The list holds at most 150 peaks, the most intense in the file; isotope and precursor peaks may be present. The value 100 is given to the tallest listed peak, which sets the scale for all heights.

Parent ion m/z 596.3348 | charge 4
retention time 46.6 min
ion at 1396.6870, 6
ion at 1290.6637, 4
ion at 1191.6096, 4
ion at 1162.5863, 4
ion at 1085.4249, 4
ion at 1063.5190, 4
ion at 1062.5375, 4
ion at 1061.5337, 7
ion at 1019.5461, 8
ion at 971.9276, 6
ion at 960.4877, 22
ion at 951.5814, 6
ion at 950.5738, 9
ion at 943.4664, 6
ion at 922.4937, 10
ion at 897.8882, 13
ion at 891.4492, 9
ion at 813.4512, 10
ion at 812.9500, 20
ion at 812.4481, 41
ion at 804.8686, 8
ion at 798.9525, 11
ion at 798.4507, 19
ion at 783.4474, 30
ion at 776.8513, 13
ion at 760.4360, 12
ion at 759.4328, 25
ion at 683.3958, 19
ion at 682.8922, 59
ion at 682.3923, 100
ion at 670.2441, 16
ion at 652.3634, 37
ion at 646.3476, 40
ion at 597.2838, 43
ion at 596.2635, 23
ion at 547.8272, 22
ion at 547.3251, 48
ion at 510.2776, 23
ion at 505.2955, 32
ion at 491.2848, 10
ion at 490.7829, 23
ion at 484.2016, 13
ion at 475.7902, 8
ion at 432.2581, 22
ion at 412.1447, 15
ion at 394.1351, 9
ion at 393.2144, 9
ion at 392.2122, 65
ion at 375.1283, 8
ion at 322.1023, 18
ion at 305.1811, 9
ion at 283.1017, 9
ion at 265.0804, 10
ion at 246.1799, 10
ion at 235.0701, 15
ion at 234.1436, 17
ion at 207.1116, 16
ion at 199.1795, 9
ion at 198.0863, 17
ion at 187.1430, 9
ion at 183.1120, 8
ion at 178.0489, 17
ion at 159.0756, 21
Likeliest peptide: RRVPDTALAIVGGGPYLETLQR, probability 0.90
Matched intensity: 41%; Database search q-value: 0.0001; Organism: Mycolicibacterium smegmatis; Order not fixed by the main ion series: R1-A9, V11-G14, E18-R22
Interpreted peaks:
646.35  y5
759.43  y6 +L
922.49  y7 +Y
1019.55  y8 +P
510.28  y8^2+
490.78  b9^2+
547.33  b10^2+ +I
682.39  b14^2+
812.45  b16^2+ +PY
491.28  b9^2+ isotope
547.83  b10^2+ isotope
682.89  b14^2+ isotope
683.40  b14^2+ 2nd isotope
760.44  y6 isotope
812.95  b16^2+ isotope
813.45  b16^2+ 2nd isotope

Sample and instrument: Sample origin: Mycolicibacterium smegmatis. Sample conditions: material: cells; genotype: ApeB-FLAG; treatment: anhydrotetracycline induction; dose: 10 ng/mL anhydrotetracycline; time: stationary phase (24 h); medium: Middlebrook 7H9 with 0.2% glycerol and 0.05% Tween 80; extract: anti-FLAG immunoprecipitation eluate. Proteolysis was carried out with trypsin. Spectra from Orbitrap Fusion Lumos, fragmentation method HCD.